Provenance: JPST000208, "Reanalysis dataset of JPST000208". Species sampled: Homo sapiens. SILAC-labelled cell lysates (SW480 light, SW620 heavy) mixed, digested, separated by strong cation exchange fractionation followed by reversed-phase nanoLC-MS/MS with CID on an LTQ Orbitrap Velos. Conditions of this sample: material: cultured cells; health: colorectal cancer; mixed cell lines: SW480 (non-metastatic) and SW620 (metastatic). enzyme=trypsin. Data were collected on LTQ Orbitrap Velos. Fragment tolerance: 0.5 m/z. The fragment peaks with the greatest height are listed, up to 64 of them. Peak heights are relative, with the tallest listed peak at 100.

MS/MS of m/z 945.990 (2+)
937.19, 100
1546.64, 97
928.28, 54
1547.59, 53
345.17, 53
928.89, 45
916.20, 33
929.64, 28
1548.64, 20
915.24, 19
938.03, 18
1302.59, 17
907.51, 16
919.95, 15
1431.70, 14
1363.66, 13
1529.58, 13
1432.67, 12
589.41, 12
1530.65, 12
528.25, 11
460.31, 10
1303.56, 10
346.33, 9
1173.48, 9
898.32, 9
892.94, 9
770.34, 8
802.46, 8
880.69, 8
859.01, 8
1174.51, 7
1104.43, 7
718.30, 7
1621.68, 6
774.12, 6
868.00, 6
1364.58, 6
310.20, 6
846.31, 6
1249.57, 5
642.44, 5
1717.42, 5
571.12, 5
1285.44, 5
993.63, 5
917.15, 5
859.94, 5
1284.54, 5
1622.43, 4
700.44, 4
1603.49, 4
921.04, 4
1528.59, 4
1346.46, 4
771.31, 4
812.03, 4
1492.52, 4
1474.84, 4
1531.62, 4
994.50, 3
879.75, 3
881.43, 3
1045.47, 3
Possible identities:
1) LREENKQFKEEDGLR (99%)
PTMs: none; Molecular formula: C80H131N25O28; Calculated mass: 1889.9595 Da; Explained intensity: 61%; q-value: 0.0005; Observed mass: 1889.965 Da
Interpreted peaks:
- 345.17: y3
- 460.31: y4
- 528.25: b4
- 571.12: y5-H2O
- 589.41: y5
- 642.44: b5
- 700.44: y6-H2O
- 718.30: y6
- 770.34: b6
- 771.31: b6 isotope
- 846.31: y7
- 881.43: b7-NH3
- 898.32: b7
- 937.19: p-H2O++
- 993.63: y8
- 994.50: y8 isotope
- 1045.47: b8
- 1104.43: y9-NH3
- 1173.48: b9
- 1174.51: b9 isotope
- 1249.57: y10
- 1284.54: b10-H2O
- 1302.59: b10
- 1303.56: b10 isotope
- 1363.66: y11
- 1364.58: y11 isotope
- 1431.70: b11
- 1432.67: b11 isotope
- 1474.84: y12-H2O
- 1492.52: y12
- 1528.59: b12-H2O
- 1529.58: b12-NH3
- 1530.65: b12-NH3 isotope
- 1546.64: b12
- 1547.59: b12 isotope
- 1621.68: y13